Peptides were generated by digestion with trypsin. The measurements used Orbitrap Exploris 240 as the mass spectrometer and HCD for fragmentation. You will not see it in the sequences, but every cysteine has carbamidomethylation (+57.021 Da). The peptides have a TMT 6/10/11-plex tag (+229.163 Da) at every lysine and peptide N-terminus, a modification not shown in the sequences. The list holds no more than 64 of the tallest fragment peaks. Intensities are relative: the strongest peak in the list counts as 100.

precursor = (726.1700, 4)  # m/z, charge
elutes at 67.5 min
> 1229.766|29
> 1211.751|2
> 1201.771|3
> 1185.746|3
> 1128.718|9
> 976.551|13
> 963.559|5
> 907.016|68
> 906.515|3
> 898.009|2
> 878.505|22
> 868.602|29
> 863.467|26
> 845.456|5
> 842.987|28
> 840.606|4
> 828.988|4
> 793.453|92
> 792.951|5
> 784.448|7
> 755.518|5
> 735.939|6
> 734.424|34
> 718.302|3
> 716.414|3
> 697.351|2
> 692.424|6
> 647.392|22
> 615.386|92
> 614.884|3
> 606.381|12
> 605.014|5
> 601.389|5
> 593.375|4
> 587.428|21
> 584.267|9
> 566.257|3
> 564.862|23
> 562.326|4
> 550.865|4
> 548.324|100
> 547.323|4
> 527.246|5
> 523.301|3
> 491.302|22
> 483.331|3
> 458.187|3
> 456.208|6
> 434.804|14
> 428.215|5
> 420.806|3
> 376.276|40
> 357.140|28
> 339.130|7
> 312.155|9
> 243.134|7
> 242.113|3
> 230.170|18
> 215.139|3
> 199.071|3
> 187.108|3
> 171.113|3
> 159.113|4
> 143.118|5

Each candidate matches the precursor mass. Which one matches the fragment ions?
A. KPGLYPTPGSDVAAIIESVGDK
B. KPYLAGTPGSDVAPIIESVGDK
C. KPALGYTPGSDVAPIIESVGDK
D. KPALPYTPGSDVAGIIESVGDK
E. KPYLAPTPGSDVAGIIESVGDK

Choice D (KPALPYTPGSDVAGIIESVGDK). Matching the b and y ions to the spectrum gives 10 for A, 10 for B, 13 for C, 23 for D and 19 for E.

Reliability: 99%
What each peak is: y(1) at 376.276, y(2) at 491.302, y(3) at 548.324, y(4) at 647.392, y(5) at 734.424, y(6) at 863.467, y(7) at 976.551, b(1) at 587.428, b(3) at 755.518, b(4) at 868.602, b(4)(2+) at 434.804, b(5)(2+) at 483.331, b(6) at 1128.718, b(6)(2+) at 564.862, b(7) at 1229.766, b(7)(2+) at 615.386, b(9)(2+) at 692.424, b(10)(2+) at 735.939, b(11)(2+) at 793.453, b(12)(2+) at 842.987, b(13)(2+) at 878.505, b(14)(2+) at 907.016, b(15)(2+) at 963.559, y(5)-H2O at 716.414, y(6)-H2O at 845.456, b(7)-H2O at 1211.751, b(7)-H2O(2+) at 606.381, b(11)-H2O(2+) at 784.448, b(14)-H2O(2+) at 898.009, a(4) at 840.606, a(7) at 1201.771, internal-VA-CO at 143.118, internal-SV-CO at 159.113, internal-VA at 171.113, internal-SV at 187.108, internal-IE-CO at 215.139, internal-PGS at 242.113, internal-IE at 243.134, internal-PGSD at 357.140, internal-PGSDV at 456.208, internal-PGSDVA at 527.246, cleaved tag at 230.170